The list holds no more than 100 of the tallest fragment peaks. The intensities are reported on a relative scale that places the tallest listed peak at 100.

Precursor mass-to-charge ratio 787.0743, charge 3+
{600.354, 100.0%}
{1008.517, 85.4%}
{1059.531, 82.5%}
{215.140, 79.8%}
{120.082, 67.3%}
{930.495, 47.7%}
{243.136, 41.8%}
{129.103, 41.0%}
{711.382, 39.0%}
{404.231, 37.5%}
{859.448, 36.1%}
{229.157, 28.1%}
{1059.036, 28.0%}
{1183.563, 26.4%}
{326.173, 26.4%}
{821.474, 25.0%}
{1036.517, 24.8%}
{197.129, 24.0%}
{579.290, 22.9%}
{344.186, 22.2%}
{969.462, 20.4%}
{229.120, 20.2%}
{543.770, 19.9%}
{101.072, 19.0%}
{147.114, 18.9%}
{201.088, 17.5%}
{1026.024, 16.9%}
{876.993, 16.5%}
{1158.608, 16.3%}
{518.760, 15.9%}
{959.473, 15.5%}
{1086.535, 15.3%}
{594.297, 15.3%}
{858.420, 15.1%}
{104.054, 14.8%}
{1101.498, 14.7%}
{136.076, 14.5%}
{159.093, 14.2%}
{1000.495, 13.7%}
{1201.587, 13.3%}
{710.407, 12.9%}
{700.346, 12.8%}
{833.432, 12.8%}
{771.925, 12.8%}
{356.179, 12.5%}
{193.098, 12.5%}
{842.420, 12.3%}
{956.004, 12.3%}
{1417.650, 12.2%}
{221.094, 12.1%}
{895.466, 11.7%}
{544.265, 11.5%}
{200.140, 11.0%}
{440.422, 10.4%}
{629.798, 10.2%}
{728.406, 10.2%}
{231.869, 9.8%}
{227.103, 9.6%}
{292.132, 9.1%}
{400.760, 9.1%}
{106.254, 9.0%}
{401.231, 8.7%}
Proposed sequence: ELTPEERQAFVEAMQPVWAK (prob. 90%)
Calculated monoisotopic mass: 2358.1678 Da; Bond coverage: 11 of 19; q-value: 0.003; Measured neutral mass: 2358.201 Da; Termini: one end was not made by the enzyme; Residues whose order the peaks leave open: E1-L2, P4-E5, E6-F10, P16-V17, W18-A19
Fragment annotation:
Imm-Q	101.072
Imm-M	104.054
Imm-F	120.082
y_1-H2O	129.103
y_1	147.114
Imm-W	159.093
internal PV	197.129
y_2-H2O	200.140
internal EA	201.088
a_2	215.140
internal PE	227.103
internal VE	229.120
b_2	243.136
b_3-H2O	326.173
b_3	344.186
y_3	404.231
b_9-H2O 2+	518.760
y_5	600.354
y_6-NH3	711.382
y_6	728.406
y_7-NH3	842.420
y_7	859.448
y_15 2+	895.466
y_8	930.495
y_17 2+	1008.517
b_9-H2O	1036.517
y_18 2+	1059.036
y_9	1059.531
y_10	1158.608
b_10-H2O	1183.563
b_10	1201.587

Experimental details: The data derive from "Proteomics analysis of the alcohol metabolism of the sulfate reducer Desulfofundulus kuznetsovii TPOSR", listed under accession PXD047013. Organism of origin: Desulfofundulus sp. TPOSR. The sample: strain: TPOSR (DSM 110707); genome: GCF_011393055.1; material: cells; treatment: methanol (20 mM) as electron donor; time: mid-exponential phase. Proteolysis was carried out with trypsin. Spectra were recorded on Orbitrap Exploris 480 using HCD fragmentation.